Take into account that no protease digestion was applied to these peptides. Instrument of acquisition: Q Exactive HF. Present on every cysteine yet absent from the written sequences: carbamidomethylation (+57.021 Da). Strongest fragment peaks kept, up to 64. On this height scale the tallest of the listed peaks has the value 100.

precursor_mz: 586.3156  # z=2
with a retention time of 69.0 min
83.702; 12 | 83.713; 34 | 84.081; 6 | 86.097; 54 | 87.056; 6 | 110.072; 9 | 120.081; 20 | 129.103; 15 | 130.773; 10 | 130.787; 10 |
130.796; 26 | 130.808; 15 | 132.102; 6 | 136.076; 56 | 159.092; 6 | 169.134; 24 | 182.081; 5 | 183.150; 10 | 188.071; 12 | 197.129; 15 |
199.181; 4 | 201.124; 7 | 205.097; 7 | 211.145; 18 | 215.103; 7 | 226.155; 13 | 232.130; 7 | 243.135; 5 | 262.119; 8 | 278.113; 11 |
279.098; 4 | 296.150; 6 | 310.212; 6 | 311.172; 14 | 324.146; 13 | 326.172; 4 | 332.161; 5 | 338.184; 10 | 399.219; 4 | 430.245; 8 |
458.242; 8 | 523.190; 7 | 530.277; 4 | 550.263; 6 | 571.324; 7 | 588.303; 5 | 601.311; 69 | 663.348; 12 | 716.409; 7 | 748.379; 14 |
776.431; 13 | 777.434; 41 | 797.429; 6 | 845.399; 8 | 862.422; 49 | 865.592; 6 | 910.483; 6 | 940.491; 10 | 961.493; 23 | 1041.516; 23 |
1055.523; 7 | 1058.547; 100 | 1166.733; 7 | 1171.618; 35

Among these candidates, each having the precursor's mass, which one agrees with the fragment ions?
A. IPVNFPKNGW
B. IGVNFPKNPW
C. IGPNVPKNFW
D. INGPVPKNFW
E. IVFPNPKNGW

The peptide is IPVNFPKNGW (A). Per candidate, the matched b and y ions number 10 for A, 2 for B, 2 for C, 2 for D and 5 for E.

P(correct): 99%
Ion assignments: 205.10 y1, 262.12 y2, 601.31 y5, 748.38 y6, 862.42 y7, 961.49 y8, 1058.55 y9, 211.15 b2, 310.21 b3, 571.32 b5, 845.40 y7-NH3, 1041.52 y9-NH3, 183.15 a2, 169.13 internal PV-CO, 197.13 internal PV, 226.16 internal PK, 311.17 internal PVN, 458.24 internal PVNF, 84.08 immonium K-NH3, 86.10 immonium L/I, 87.06 immonium N, 120.08 immonium F, 159.09 immonium W
Looks chimeric with: SLHPDLIYNV, 2+, precursor 585.81. Ions: 201.12 b2, 232.13 y2, 338.18 b3, 550.26 b5, 663.35 b6, 776.43 b7